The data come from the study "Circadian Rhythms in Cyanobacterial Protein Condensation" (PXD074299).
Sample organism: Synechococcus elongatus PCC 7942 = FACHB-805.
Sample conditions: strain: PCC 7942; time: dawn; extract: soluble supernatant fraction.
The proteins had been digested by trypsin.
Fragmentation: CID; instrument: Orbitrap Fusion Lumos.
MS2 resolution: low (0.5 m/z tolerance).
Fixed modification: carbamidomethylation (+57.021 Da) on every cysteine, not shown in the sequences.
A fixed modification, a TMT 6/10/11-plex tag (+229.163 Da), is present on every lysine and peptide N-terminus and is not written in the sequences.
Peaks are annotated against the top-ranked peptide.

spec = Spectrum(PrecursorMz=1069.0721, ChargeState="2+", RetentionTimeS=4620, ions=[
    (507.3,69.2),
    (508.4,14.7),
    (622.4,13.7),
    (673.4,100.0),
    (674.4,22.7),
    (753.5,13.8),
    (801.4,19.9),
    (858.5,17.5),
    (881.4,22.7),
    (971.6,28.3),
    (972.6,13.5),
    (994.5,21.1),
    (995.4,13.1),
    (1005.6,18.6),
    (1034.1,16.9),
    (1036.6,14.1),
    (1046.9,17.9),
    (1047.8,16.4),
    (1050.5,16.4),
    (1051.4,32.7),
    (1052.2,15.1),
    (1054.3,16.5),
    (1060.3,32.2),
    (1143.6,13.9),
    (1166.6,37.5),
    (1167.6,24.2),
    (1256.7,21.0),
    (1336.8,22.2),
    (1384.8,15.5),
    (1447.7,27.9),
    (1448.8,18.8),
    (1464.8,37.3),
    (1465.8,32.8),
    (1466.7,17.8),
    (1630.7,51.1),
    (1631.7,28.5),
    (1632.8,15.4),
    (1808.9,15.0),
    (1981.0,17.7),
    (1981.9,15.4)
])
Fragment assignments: 507.3 [y2 +MK], 622.4 [y3 +D], 753.5 [y4 +M], 881.4 [y5 +Q], 994.5 [y6 +L], 1166.6 [y8 +TA], 1336.8 [y10 +GI], 1464.8 [y11 +Q], 1808.9 [y15], 673.4 [b5], 801.4 [b6 +Q], 858.5 [b7 +G], 971.6 [b8 +I], 1143.6 [b10 +TA], 1256.7 [b11 +L], 1384.8 [b12 +Q], 1630.7 [b14 +MD], 1447.7 [y11-NH3], 1060.3 [precursor-H2O++], 508.4 [y2 13C], 674.4 [b5 13C], 972.6 [b8 13C], 995.4 [y6 13C], 1167.6 [y8 13C], 1448.8 [y11-NH3 13C], 1465.8 [y11 13C], 1631.7 [b14 13C]
ID: VAGTDQGITALQMDMK (confidence 99%)
Modified residues: only the fixed ones; Elemental formula: C85[13C]8H159N21[15N]2O29S2; Theoretical neutral mass: 2136.1325 Da; Bonds covered: 10 of 15; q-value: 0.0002; Precursor neutral mass: 2136.130 Da; Stretches of unproven order: A2-D5, T9-A10, M15-K16